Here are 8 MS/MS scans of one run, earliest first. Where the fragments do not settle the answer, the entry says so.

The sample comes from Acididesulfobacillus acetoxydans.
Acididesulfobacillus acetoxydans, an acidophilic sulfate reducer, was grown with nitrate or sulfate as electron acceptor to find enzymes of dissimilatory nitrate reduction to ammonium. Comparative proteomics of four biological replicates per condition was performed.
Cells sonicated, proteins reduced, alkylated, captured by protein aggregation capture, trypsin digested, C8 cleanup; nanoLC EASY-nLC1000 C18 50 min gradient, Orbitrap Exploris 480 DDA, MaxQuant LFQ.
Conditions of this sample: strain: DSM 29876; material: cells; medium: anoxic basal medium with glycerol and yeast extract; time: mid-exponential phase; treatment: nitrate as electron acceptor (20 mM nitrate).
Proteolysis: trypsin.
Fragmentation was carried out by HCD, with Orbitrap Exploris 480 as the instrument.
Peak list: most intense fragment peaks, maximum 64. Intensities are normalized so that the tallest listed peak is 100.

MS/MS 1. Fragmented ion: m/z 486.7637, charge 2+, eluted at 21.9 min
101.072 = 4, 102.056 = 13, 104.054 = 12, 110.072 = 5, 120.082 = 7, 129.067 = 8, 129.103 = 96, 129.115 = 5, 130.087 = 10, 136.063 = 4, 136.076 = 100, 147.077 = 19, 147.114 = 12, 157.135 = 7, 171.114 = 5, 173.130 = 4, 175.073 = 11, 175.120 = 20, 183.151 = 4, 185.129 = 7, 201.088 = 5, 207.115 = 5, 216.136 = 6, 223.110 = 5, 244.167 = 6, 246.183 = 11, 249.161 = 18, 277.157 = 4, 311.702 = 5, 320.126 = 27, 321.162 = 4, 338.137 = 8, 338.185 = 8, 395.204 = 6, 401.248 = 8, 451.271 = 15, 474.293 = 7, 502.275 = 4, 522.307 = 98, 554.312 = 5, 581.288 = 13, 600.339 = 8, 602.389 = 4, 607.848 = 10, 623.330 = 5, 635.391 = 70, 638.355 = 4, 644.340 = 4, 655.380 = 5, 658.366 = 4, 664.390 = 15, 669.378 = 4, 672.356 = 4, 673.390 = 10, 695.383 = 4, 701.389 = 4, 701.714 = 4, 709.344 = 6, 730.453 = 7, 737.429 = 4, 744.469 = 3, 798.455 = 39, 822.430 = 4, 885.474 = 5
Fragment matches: Imm-R (129.12) | Imm-Y (136.08) | a(2) (147.08) | internal IA-CO (157.14) | b(2) (175.07) | y(1) (175.12) | internal IA (185.13) | internal YI-CO (249.16) | internal YI (277.16) | b(3)-H2O (320.13) | b(3) (338.14) | y(2) (338.19) | y(3) (451.27) | y(4) (522.31) | y(5) (635.39) | y(6) (798.46)
Peptide: SSYIALYR
Chance of being right: 99%
PTMs: none
Share of listed intensity explained: 54%

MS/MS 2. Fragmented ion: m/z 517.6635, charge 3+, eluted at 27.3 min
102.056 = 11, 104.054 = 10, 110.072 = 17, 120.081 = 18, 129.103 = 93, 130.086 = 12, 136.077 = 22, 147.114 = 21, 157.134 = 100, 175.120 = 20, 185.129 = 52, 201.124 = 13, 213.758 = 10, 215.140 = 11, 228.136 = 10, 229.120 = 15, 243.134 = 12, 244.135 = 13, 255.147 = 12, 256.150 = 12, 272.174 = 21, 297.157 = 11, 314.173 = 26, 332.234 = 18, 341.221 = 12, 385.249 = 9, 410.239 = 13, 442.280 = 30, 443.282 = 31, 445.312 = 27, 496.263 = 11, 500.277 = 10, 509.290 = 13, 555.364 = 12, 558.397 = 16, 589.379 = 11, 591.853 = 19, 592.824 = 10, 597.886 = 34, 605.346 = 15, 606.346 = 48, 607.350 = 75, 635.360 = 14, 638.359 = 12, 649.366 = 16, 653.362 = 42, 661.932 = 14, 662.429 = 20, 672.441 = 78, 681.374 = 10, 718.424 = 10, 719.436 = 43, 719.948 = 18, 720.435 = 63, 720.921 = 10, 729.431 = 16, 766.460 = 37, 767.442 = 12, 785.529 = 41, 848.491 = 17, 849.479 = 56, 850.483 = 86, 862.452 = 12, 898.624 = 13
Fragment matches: y(1)-H2O (129.10) | y(1)-NH3 (130.09) | y(1) (147.11) | a(2) (201.12) | b(2) (229.12) | internal PAQ (297.16) | y(3) (332.23) | internal LLN (341.22) | internal PAQL (410.24) | y(4) (445.31) | y(5) (558.40) | y(11)-NH3++ (589.38) | y(11)++ (597.89) | b(6)-H2O (635.36) | b(6) (653.36) | y(12)++ (661.93) | y(12)++ M+1 (662.43) | y(6) (672.44) | y(13)++ (719.44) | b(7) (766.46) | y(7) (785.53) | y(8) (898.62)
Peptide: LDKPAQLLNLLGKK
Chance of being right: 99%
PTMs: none
Share of listed intensity explained: 37%
Apparently also in the isolation window: ALELYGIPR [z=2] - y(1) (175.12) | b(2) (185.13) | y(2) (272.17) | b(3) (314.17) | y(4) (442.28) | y(5) (605.35) | y(6) (718.42)

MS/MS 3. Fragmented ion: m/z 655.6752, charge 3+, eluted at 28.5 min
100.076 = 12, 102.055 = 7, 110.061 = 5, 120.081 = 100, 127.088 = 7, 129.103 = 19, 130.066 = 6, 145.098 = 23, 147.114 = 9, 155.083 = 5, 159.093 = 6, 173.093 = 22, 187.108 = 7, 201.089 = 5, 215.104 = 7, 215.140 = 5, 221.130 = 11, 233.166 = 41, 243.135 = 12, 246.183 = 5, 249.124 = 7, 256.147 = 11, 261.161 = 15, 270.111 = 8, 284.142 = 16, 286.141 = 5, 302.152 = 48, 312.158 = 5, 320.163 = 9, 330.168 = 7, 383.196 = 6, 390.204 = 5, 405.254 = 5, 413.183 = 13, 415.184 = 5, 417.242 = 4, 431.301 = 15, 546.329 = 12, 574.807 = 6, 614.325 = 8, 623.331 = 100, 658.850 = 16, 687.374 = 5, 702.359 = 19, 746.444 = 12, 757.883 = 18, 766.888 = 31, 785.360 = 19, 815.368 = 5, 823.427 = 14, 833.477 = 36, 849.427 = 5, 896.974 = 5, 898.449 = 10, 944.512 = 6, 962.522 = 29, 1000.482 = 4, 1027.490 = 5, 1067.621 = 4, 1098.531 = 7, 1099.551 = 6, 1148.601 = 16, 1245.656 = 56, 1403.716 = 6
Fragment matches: Imm-E (102.06) | Imm-F (120.08) | y(1)-H2O (129.10) | a(2) (145.10) | y(1) (147.11) | b(2)-H2O (155.08) | Imm-W (159.09) | b(2) (173.09) | internal IE-CO (215.14) | internal TF-CO (221.13) | internal FI-CO (233.17) | internal IE (243.14) | y(2) (246.18) | internal TF (249.12) | internal PW-CO (256.15) | internal FI (261.16) | internal PW (284.14) | internal IDG (286.14) | b(3)-H2O (302.15) | internal IES-H2O (312.16) | b(3) (320.16) | internal IES (330.17) | internal FIE (390.20) | internal PWE (413.18) | y(8)++ (417.24) | y(4) (431.30) | y(5) (546.33) | y(10)++ (574.81) | y(11)-H2O++ (614.33) | y(11)++ (623.33) | y(12)++ (658.85) | y(13)++ (702.36) | y(7) (746.44) | y(14)-H2O++ (757.88) | y(14)++ (766.89) | y(15)++ (823.43) | y(8) (833.48) | y(9)-H2O (944.51) | y(9) (962.52) | y(10) (1148.60) | y(11) (1245.66) | y(13) (1403.72)
Peptide: ATFIESAPWESSIDGKVK
Chance of being right: 99%
PTMs: none
Share of listed intensity explained: 85%

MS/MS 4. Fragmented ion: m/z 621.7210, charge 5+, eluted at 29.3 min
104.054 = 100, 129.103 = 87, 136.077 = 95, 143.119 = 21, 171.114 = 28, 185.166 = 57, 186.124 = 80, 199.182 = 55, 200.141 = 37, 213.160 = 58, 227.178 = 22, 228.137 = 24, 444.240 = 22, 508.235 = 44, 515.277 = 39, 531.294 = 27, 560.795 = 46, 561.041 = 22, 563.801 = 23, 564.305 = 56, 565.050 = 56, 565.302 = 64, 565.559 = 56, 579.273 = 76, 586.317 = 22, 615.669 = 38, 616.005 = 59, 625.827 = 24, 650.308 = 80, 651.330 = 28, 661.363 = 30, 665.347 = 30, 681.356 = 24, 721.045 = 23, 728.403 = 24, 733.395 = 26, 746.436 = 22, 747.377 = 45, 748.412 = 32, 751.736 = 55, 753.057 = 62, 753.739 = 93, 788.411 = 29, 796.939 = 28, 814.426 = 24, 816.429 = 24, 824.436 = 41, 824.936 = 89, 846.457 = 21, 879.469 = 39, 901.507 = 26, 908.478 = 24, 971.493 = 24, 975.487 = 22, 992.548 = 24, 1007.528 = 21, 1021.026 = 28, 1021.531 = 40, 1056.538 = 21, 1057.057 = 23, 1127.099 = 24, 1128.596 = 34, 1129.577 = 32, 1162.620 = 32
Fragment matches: Imm-M (104.05) | Imm-Y (136.08) | a(2) (185.17) | b(2) (213.16) | y(3)-CH4SO (444.24) | y(3) (508.24) | y(4)-CH4SO (515.28) | y(4) (579.27) | y(5)-CH4SO (586.32) | y(5) (650.31) | b(6) (661.36) | b(21)+++ (751.74) | b(21)++ (1127.10) | b(22)++ (1162.62)
Peptide: IVVAYDKTGKPITTHDLEVDGAMAAWM[Oxidation]R
Chance of being right: 90%
PTMs: oxidation on M27
Share of listed intensity explained: 28%

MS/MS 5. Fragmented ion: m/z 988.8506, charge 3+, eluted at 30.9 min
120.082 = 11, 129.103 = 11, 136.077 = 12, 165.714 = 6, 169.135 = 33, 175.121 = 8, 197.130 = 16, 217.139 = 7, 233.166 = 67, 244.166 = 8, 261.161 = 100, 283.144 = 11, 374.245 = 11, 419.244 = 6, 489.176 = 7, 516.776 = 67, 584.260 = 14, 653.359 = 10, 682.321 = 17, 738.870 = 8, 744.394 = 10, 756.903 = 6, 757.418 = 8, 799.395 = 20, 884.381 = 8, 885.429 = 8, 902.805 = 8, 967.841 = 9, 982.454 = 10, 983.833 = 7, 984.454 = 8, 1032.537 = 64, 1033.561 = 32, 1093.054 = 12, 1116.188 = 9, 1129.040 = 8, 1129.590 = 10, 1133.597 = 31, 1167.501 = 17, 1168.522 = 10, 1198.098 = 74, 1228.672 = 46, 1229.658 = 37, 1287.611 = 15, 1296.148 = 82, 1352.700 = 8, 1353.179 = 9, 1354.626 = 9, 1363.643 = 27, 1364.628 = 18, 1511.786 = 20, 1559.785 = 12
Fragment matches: Imm-F (120.08) | internal PV-CO (169.14) | y(1) (175.12) | internal PV (197.13) | a(2) (233.17) | b(2) (261.16) | internal PGQ (283.14) | b(3) (374.25) | y(3) (419.24) | y(9)++ (516.78) | y(5) (653.36) | y(9) (1032.54) | y(22)++ (1198.10) | y(11) (1228.67) | y(24)-NH3++ (1287.61) | y(24)++ (1296.15) | y(25)++ (1352.70) | y(14) (1511.79)
Peptide: FIIPVPNGFTETHPADPVPPGQPHPFR
Chance of being right: 90%
PTMs: none
Share of listed intensity explained: 60%

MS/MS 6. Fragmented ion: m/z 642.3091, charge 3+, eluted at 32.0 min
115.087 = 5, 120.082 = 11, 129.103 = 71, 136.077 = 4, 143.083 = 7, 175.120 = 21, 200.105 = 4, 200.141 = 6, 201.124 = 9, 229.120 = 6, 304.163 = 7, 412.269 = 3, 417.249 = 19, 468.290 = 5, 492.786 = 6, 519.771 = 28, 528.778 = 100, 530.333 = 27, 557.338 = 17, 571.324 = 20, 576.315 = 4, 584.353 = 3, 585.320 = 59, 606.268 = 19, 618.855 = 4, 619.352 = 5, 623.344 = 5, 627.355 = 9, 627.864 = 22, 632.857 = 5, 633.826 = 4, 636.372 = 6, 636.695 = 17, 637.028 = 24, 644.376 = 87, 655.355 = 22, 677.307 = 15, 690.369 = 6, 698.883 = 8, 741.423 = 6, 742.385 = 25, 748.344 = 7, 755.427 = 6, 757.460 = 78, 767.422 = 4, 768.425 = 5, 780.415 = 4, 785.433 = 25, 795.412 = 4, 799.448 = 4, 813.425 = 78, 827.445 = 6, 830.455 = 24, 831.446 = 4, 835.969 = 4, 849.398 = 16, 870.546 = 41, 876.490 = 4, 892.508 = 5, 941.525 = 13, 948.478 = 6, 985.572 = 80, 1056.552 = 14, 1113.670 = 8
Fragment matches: Imm-F (120.08) | y(1) (175.12) | b(2) (200.11) | y(6) (606.27) | y(7) (677.31) | y(8) (748.34) | y(9) (849.40)
Peptide: AQNMALNSFVTAAGGEMGR
Chance of being right: 90%
PTMs: none
Share of listed intensity explained: 8%
Apparently also in the isolation window: AAIRNESAKDLLNLLER [z=3] - b(2) (143.08) | y(2) (304.16) | b(4) (412.27) | y(3) (417.25) | y(4) (530.33) | y(5) (644.38) | b(6) (655.36) | b(7) (742.39) | y(6) (757.46) | b(8) (813.43) | y(7) (870.55) | b(9) (941.53) | y(8) (985.57) | b(10) (1056.55) | y(9) (1113.67)

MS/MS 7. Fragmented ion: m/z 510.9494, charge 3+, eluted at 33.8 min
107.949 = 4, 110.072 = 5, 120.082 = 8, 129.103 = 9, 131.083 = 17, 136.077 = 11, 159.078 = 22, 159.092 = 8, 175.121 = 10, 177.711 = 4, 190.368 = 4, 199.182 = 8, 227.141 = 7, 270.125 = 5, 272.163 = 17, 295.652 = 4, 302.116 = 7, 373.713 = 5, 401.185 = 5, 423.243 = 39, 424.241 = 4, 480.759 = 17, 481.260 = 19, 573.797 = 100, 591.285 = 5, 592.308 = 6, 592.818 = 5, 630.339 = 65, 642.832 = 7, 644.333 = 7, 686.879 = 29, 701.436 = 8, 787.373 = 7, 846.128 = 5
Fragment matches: a(2) (131.08) | b(2) (159.08) | Imm-W (159.09) | y(1) (175.12) | b(3) (272.16) | internal WD (302.12) | y(7)++ (373.71) | internal WDV (401.19) | y(8)++ (423.24) | y(9)++ (480.76) | y(9)++ M+1 (481.26) | y(10)++ (573.80) | y(11)++ (630.34) | y(12)++ (686.88)
Peptide: SALLWDVMGGVARR
Chance of being right: 99%
PTMs: none
Share of listed intensity explained: 74%

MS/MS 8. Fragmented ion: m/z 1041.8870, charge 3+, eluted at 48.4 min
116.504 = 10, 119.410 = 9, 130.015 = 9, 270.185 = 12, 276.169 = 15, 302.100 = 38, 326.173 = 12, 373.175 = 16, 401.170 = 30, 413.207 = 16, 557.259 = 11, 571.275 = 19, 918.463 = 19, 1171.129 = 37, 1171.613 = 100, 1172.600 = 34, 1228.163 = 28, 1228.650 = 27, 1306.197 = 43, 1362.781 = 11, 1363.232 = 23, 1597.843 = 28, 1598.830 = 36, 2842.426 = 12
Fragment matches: internal VIG (270.19) | y(2) (276.17) | b(3) (302.10) | internal PID (326.17) | a(4) (373.18) | b(4) (401.17) | internal PIDS (413.21) | b(6) (571.28) | y(20)++ (1171.13) | y(13) (1597.84)
Peptide: ADDVIGVIPIDSIFAPIYKVNYTVEDTR
Chance of being right: 60%
Alternative assignments: anything else (confidence 40%)